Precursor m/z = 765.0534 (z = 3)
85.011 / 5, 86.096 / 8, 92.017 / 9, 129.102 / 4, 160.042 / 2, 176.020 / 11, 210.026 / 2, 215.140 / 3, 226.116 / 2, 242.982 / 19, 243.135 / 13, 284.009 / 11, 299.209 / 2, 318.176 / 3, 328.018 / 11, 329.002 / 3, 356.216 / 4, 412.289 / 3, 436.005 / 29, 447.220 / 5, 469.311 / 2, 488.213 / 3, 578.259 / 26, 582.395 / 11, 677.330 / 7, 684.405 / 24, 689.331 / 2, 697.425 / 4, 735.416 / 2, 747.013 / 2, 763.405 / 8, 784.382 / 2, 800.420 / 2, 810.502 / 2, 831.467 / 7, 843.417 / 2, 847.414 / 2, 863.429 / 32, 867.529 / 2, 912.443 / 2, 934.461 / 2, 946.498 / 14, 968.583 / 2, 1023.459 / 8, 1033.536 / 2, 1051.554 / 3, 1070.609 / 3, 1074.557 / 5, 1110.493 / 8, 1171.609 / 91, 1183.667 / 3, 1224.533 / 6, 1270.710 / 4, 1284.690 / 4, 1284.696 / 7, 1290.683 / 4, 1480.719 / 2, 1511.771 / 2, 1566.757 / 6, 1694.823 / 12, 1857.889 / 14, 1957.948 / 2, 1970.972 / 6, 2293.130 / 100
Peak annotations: imm. L/I (86.096), y1-H2O (129.102), b3 (299.209), y3 (318.176), b4 (412.289), y4 (447.220), b5 (469.311), y5 (578.259), b6 (582.395), y6 (677.330), b7 (697.425), b8 (810.502), y8 (863.429), b9 (867.529), b10 (968.583), y9 (1023.459), y10 (1110.493), b12 (1183.667), y11 (1224.533), b13 (1270.710), b15-H2O (1511.771), b19-H2O (1957.948)
Likeliest peptide: GKIIGIDLGTTNSC[Carbamidomethyl]VSVMENGK, 99%
Mass error: -3.0 ppm
Explained intensity: 24%
From protein: Chaperone protein DnaK (dnaK, C3K275)
Location: 2-23
Taxon: Pseudomonas fluorescens
Observed mass: 2292.138 Da

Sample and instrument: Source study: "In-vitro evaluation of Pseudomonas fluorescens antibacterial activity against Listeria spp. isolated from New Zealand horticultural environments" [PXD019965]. The sample analysed here came from Pseudomonas fluorescens. Sample conditions: material: cells; medium: BHI broth; time: 24 h growth; extract: whole-cell lysate, tryptic digest. Protease: trypsin. Tandem mass spectra were obtained on TripleTOF 6600.